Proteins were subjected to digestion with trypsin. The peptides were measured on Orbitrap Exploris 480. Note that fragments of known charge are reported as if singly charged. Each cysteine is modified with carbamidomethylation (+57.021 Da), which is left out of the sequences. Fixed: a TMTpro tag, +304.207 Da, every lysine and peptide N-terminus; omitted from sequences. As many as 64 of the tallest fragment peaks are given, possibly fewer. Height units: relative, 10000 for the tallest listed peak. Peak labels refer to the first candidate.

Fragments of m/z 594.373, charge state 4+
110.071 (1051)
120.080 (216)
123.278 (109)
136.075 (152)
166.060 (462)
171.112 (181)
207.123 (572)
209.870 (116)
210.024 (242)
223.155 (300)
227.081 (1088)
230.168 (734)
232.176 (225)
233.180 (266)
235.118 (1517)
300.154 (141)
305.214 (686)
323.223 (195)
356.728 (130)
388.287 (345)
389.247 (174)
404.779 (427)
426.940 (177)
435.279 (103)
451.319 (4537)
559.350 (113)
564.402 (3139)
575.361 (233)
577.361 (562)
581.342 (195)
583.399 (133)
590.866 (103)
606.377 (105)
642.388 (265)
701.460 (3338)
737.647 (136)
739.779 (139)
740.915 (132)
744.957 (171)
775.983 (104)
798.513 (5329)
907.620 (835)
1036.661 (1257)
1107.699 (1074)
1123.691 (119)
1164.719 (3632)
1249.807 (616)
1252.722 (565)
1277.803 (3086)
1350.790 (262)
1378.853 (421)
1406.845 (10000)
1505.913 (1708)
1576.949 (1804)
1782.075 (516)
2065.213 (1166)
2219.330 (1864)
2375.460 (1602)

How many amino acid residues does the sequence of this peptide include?
Peptide length = 14 residues.

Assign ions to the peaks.
451.319 [y1 +K], 564.402 [y2 +I], 701.460 [y3 +H], 798.513 [y4 +P], 435.279 [y5²⁺ +A], 404.779 [b2²⁺ +KA], 907.620 [b3 +V], 1036.661 [b4 +E], 1107.699 [b5 +A], 1164.719 [b6 +G], 1277.803 [b7 +L], 1406.845 [b8 +E], 1505.913 [b9 +V], 1576.949 [b10 +A], 1249.807 [a7], 1378.853 [a8], 171.112 [AV internal], 207.123 [PH-CO internal], 235.118 [PH internal], 300.154 [AVE internal], 110.071 [immonium H], 305.214 [whole tag]

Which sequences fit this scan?
KAVEAGLEVAPHIK (secure, 99%)

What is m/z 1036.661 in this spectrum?
m/z: 1036.661 | Ion: b4 | Description: the first 4 residues (KAVE), charge 1+

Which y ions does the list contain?
y1, y2, y3, y4 and y5.